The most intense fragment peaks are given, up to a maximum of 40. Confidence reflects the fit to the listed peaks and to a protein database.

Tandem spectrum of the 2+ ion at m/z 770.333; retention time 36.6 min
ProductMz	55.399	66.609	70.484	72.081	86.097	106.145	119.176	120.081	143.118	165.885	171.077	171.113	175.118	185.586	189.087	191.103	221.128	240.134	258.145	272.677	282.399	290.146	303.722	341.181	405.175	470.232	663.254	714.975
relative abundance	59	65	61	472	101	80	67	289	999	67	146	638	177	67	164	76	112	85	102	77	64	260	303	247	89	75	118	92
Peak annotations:
mz,ion
175.118,y1
290.146,y2
405.175,y3
663.254,y5
171.113,b2
258.145,b3
240.134,b3-H2O
341.181,b4-H2O
143.118,a2
171.077,int(ST-H2O)
189.087,int(ST)
72.081,Imm-V
120.081,Imm-F
Top hit: AVSTFDQQEEDDR
P(correct): 0.99
Molecular formula: C62H94N18O28
Matched intensity: 73%
Backbone bonds with an ion: 6 of 12
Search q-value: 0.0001
Measured neutral mass: 1538.651 Da

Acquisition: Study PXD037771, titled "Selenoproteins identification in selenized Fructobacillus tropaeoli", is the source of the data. The sample was taken from Fructobacillus tropaeoli. Digestion was done with trypsin. Fragmentation: HCD; instrument: Q Exactive HF.